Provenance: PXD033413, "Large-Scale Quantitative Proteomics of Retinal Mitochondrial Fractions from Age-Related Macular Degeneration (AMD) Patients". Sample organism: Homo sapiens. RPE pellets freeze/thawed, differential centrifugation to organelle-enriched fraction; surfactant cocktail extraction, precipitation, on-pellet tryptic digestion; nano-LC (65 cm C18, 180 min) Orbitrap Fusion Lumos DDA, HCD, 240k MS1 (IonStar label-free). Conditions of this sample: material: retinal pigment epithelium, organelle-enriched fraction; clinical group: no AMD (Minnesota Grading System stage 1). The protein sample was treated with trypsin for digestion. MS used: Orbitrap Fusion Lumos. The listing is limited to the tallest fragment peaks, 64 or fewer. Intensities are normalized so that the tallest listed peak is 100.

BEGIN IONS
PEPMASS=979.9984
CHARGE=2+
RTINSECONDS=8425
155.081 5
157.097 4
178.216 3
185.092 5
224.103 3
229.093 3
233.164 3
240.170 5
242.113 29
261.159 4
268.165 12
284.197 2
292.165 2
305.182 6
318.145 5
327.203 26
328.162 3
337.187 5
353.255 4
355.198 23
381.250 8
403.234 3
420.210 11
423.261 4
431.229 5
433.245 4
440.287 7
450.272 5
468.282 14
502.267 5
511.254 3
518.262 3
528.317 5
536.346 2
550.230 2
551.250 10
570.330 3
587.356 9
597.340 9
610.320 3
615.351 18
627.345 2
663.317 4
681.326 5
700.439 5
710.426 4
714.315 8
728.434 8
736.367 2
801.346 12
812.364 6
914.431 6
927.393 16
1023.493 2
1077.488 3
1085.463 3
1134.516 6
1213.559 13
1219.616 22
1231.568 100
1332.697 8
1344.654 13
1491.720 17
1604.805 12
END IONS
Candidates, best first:
- SPGIIFIPGYLSYMN[+0.9840]GTK 99%
PTMs: deamidation on N15
Calculated monoisotopic mass: 1957.9859 Da
Precursor mass error: -1.9 ppm
Explained intensity: 80%
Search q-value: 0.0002
From protein: Palmitoyl-protein thioesterase ABHD10, mitochondrial (ABHD10, Q9NUJ1)
Protein positions: 75-92
Species: Homo sapiens
Stretches of unproven order: S1-P2, G16-K18
Annotation:
| m/z | ion |
|---|---|
| 155.081 | int. PG |
| 157.097 | a2 |
| 185.092 | b2 |
| 224.103 | b3-H2O |
| 233.164 | int. IF-CO |
| 242.113 | b3 |
| 261.159 | int. IF |
| 268.165 | int. PGI |
| 284.197 | int. GII |
| 305.182 | y3 |
| 318.145 | int. PGY |
| 327.203 | a4 |
| 337.187 | b4-H2O |
| 355.198 | b4 |
| 381.250 | int. PGII |
| 420.210 | y4 |
| 431.229 | int. IPGY |
| 440.287 | a5 |
| 450.272 | b5-H2O |
| 468.282 | b5 |
| 518.262 | int. PGYLS |
| 528.317 | int. PGIIF |
| 551.250 | y5 |
| 587.356 | a6 |
| 597.340 | b6-H2O |
| 615.351 | b6 |
| 681.326 | int. PGYLSY |
| 700.439 | a7 |
| 710.426 | b7-H2O |
| 714.315 | y6 |
| 728.434 | b7 |
| 801.346 | y7 |
| 914.431 | y8 |
| 1077.488 | y9 |
| 1134.516 | y10 |
| 1213.559 | y11-H2O |
| 1231.568 | y11 |
| 1344.654 | y12 |
| 1491.720 | y13 |
| 1604.805 | y14 |